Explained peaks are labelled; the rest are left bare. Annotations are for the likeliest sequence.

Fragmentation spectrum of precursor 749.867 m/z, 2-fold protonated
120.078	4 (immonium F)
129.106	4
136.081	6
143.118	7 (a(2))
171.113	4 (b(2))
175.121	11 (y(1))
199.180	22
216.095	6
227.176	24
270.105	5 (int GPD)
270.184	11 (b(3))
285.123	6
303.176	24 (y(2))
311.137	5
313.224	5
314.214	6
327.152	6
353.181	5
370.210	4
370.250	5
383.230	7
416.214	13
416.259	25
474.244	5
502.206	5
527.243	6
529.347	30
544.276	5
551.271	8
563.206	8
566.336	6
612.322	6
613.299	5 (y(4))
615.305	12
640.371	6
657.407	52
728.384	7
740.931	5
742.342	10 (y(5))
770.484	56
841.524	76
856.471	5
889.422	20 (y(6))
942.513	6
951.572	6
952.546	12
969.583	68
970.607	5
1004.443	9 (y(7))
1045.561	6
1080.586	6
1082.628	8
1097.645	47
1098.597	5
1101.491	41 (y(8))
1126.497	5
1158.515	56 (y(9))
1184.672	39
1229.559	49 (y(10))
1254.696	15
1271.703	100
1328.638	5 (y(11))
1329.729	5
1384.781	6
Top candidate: GLVAGPDFEYFQR, probability 99%
Modified residues: none; Monoisotopic mass: 1497.7252 Da; Explained intensity: 25%; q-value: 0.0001; Protein match: Cytochrome b5 domain-containing protein 1 (A0A8D1J0A2); Location: 5-17; Taxon: Sus scrofa; Precursor neutral mass: 1497.719 Da

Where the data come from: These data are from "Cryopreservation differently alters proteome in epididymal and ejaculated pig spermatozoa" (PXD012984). Sample from Sus scrofa domesticus. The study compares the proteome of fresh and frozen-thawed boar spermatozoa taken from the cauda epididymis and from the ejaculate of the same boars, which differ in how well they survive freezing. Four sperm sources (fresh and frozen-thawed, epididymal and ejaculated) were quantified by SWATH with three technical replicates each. Sample conditions: material: spermatozoa. Protein cleavage by trypsin. Acquired on TripleTOF 5600.